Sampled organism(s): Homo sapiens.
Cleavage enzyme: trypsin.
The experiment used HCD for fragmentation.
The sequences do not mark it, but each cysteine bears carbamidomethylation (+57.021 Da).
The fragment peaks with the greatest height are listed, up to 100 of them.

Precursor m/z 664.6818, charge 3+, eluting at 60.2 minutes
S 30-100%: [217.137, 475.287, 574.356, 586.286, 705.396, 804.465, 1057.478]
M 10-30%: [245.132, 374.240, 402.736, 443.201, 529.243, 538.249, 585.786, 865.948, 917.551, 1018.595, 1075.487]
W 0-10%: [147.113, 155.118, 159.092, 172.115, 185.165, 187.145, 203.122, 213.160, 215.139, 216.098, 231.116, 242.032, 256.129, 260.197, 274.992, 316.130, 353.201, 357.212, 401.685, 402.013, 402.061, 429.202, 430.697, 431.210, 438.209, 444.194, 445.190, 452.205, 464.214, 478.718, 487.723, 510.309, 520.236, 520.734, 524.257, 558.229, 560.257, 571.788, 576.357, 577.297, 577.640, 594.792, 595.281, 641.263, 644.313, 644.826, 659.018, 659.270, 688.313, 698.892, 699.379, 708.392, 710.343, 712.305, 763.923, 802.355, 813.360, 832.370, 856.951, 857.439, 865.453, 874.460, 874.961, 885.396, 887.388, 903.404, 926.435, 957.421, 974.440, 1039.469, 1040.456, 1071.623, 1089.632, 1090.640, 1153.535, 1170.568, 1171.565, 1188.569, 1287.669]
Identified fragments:
mz,ion
147.113,y1 +K
260.197,y2 +L
374.240,y3 +N
475.287,y4 +T
574.356,y5 +V
705.396,y6 +M
353.201,y6(2+)
804.465,y7 +V
402.736,y7(2+)
917.551,y8 +I
1018.595,y9 +T
1089.632,y10 +A
874.460,y15(2+)
245.132,b2 +MI
431.210,b3 +W
560.257,b4 +E
688.313,b5 +Q
802.355,b6 +N
903.404,b7 +T
974.440,b8 +A
1075.487,b9 +T
1188.569,b10 +I
357.212,y3-17
1071.623,y10-18
865.453,y15-18(2+)
865.948,y15-17(2+)
885.396,b7-18
957.421,b8-17
1057.478,b9-18
1170.568,b10-18
217.137,a2
185.165,internal IV-28
187.145,internal TI-28
203.122,internal VM-28
213.160,internal IV
215.139,internal TI
216.098,internal NT
231.116,internal VM
316.130,internal WE
558.229,internal WEQN
159.092,imm(W)
874.961,y15(2+) M+1
1090.640,y10 M+1
1171.565,b10-18 M+1
Top hit: MIWEQNTATIVMVTNLK (secure, 99%)
Modified residues: none; Elemental formula: C88H146N22O26S2; Precursor error: +0.8 ppm; Matched intensity: 73%; Cleavages seen: 15 of 16; Protein: Receptor-type tyrosine-protein phosphatase alpha (PTPRA, P18433); Residues: 327-343; Organism: Homo sapiens; Measured neutral mass: 1991.024 Da; Residues the ladder does not order: M1-I2